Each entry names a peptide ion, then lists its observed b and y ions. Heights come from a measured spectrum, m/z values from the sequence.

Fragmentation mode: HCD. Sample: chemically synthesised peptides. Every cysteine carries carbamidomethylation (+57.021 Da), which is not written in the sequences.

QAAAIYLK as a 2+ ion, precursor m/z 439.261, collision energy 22
'147.113' '25' y1
'200.103' '13' b2
'260.197' '20' y2
'268.676' '1' y4++
'271.140' '4' b3
'304.194' '5' y5++
'339.713' '22' y6++
'375.231' '2' y7++
'423.260' '100' y3
'536.344' '74' y4
'607.381' '50' y5
'618.325' '2' b6
'678.419' '60' y6
'749.456' '12' y7

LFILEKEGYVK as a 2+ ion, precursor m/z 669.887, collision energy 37
'147.113' '21' y1
'246.181' '11' y2
'261.160' '100' b2
'362.205' '1' y6++
'374.244' '16' b3
'409.245' '5' y3
'466.266' '23' y4
'483.269' '8' y8++
'487.328' '1' b4
'539.811' '5' y9++
'595.309' '19' y5
'613.345' '6' y10++
'723.404' '21' y6
'852.446' '23' y7
'930.529' '2' b8
'965.530' '30' y8
'1078.614' '12' y9
'1225.683' '2' y10

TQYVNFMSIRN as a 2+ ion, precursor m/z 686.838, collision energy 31
'133.061' '13' y1
'230.114' '100' b2
'289.162' '9' y2
'393.177' '38' b3
'402.246' '6' y3
'489.278' '20' y4
'492.245' '6' b4
'620.318' '27' y5
'753.357' '2' b6
'767.387' '27' y6
'881.430' '69' y7
'980.498' '45' y8
'1143.562' '80' y9

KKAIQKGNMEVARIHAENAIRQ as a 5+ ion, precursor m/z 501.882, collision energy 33
'129.102' '100' b2++
'147.076' '61' y1
'208.634' '1' y3++
'244.153' '2' y4++
'257.197' '6' b2
'303.178' '19' y2
'328.234' '1' b3
'349.240' '2' b6++
'365.696' '1' y6++
'401.214' '2' y7++
'416.262' '29' y3
'441.318' '2' b4
'459.928' '6' y12+++
'469.744' '4' y8++
'485.614' '7' b13+++
'487.299' '23' y4
'500.292' '2' b9++
'523.308' '4' b14+++
'546.623' '4' y14+++
'564.813' '3' b10++
'568.995' '19' b15+++
'592.674' '6' b16+++
'601.342' '44' y5
'603.644' '16' y16+++
'635.688' '6' b17+++
'639.855' '13' y11++
'646.343' '20' y17+++
'673.702' '7' b18+++
'689.029' '4' y18+++
'689.389' '17' y12++
'730.384' '11' y6
'750.403' '4' y20+++
'753.910' '11' y13++
'801.421' '6' y7
'819.431' '4' y14++
'876.452' '3' y15++
'904.963' '3' y16++